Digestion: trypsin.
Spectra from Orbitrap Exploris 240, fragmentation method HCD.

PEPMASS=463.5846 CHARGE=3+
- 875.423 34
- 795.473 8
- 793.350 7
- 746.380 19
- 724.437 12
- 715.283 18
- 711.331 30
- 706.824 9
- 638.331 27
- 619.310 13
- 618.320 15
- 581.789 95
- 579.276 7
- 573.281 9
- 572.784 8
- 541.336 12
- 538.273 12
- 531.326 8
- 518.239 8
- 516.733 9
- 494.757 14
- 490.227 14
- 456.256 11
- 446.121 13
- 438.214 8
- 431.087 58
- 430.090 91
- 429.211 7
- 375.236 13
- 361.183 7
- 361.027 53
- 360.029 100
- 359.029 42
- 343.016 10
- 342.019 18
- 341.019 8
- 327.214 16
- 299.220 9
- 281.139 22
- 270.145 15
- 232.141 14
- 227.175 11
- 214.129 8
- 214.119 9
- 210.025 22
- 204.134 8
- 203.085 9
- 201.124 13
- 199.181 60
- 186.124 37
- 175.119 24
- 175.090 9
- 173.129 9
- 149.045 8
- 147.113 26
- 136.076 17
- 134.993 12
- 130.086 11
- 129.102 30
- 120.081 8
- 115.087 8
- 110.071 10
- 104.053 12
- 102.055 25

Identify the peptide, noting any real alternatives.
IISSIEQKEEGR
Estimated confidence: 0.95

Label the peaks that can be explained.
y1+ = 175.119; y2+ = 232.141; y3+ = 361.183; y4+ = 490.227; y5+ = 618.320; y6+ = 746.380; y7+ = 875.423; y7++ = 438.214; y8++ = 494.757; y9++ = 538.273; y10++ = 581.789; y11++ = 638.331; b2+ = 227.175; y2-H2O+ = 214.129; y7-H2O++ = 429.211; y10-H2O++ = 572.784; y10-NH3++ = 573.281; a2+ = 199.181; imm E = 102.055

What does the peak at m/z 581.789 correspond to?
m/z: 581.789 | Ion: y10++ | Description: the last 10 residues (SSIEQKEEGR), charge 2+

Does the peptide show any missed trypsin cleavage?
Missed cleavages: 1; C-terminal to K8.